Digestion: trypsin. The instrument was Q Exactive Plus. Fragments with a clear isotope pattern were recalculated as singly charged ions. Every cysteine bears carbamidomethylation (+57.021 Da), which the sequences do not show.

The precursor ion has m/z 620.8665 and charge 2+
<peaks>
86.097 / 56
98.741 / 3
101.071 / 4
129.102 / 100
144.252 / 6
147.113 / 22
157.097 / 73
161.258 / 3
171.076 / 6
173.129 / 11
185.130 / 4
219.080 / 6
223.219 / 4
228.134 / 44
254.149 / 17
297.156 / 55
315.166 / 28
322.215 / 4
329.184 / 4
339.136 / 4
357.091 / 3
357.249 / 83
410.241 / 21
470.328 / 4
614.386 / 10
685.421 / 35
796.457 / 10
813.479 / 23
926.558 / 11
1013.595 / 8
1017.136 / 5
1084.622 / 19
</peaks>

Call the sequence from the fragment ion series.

For the precursor at m/z 620.8665 in charge state 2+, the neutral mass is 1239.718 Da.

y series read C-terminus first; origin at water plus a proton (19.018):
y1 147.113: +128.095 = K
y3 357.249: +210.136 = a gap that could be L/I + P
y4 470.328: +113.079 = L/I
y6 614.386: +144.058 = a gap that could be G + S
y7 685.421: +71.035 = A
y8 813.479: +128.058 = Q
y9 926.558: +113.079 = L/I
y10 1013.595: +87.037 = S
y11 1084.622: +71.027 = A
End of the y ladder to MH+: 156.10 = a gap that could be R, or G + V

b ladder from the N-terminus, baseline proton = 1.007:
b? 157.097: +156.090 = a gap that could be R, or G + V
b? 228.134: +71.037 = A
b? 315.166: +87.032 = S

Partial sequence: [156.090]ASLQA[144.058]L[210.136]K. I and L are not distinguished.

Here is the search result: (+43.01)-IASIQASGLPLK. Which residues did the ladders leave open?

(+43.01)-I weighs 156.090, for the gap of 156.090.
SG weighs 144.053, for the gap of 144.058.
PL weighs 210.137, for the gap of 210.136.
Its calculated mass is 1239.719 Da, and the precursor gives 1239.718.

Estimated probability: 90%
Explained peaks: 86.097 imm(L/I); 101.071 imm(Q); 129.102 a1; 147.113 y1; 157.097 b1; 228.134 b2; 297.156 b3-H2O; 315.166 b3; 357.249 y3; 410.241 b4-H2O; 470.328 y4; 614.386 y6; 685.421 y7; 796.457 y8-NH3; 813.479 y8; 926.558 y9; 1013.595 y10; 1084.622 y11